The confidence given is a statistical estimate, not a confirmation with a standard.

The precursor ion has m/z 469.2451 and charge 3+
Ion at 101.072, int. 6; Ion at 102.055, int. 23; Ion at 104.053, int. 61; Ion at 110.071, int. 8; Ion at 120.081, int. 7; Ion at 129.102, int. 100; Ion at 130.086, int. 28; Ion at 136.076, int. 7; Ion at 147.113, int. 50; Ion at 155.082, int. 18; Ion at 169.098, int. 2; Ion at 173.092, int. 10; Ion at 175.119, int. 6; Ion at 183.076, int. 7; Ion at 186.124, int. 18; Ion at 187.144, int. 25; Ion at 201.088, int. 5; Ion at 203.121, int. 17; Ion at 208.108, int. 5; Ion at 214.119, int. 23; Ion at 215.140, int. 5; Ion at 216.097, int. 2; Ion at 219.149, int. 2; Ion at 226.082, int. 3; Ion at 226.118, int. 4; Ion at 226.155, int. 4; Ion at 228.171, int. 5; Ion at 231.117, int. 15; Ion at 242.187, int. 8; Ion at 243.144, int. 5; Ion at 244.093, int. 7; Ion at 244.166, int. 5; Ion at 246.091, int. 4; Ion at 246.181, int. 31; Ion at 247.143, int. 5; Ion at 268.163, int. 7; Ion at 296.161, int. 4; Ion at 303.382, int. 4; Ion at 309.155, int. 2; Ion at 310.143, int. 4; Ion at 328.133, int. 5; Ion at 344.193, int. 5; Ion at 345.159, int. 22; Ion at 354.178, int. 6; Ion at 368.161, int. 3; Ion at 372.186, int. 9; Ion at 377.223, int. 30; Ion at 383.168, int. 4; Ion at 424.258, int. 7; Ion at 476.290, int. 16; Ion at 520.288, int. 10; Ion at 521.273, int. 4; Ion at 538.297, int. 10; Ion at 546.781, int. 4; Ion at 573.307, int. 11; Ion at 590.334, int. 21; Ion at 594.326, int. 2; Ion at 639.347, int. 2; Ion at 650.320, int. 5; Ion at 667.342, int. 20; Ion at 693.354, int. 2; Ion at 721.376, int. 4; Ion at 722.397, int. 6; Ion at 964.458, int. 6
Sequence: EAIKNEMNVMVK
Chance of being right: 99%
Chemical formula: C59H104N16O19S2
Calculated monoisotopic mass: 1404.7105 Da
Precursor mass error: +2.1 ppm
Explained intensity: 77%
Cleavages seen: 9 of 11
Protein: Inositol-1-monophosphatase (IMPA1, A0ABI7W7E2)
Protein positions: 65-76
Measured neutral mass: 1404.713 Da
Residues the ladder does not order: E1-A2, N5-E6
What each peak is: y1 (147.11) | y2 (246.18) | y3 (377.22) | y4 (476.29) | y5 (590.33) | y6 (721.38) | y8 (964.46) | y9 2+ (546.78) | b2 (201.09) | y1-H2O (129.10) | y1-NH3 (130.09) | y2-H2O (228.17) | y5-NH3 (573.31) | b2-H2O (183.08) | b3-H2O (296.16) | b4-H2O (424.26) | b5-H2O (538.30) | b6-H2O (667.34) | a1 (102.06) | a2 (173.09) | internal-NV-CO (186.12) | internal-VM-CO (203.12) | internal-NV (214.12) | internal-NE-CO (216.10) | internal-NE-H2O (226.08) | internal-VM (231.12) | internal-IK (242.19) | internal-KN (243.14) | internal-NE (244.09) | internal-MN (246.09) | internal-MNV (345.16) | internal-KNE-H2O (354.18) | internal-KNE (372.19) | M immonium (104.05)

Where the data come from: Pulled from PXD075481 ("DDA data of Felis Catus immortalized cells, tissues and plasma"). The sample is from Felis catus. The sample: material: brain tissue; health: healthy. The proteins were cleaved with trypsin. These are HCD spectra acquired on Q Exactive HF.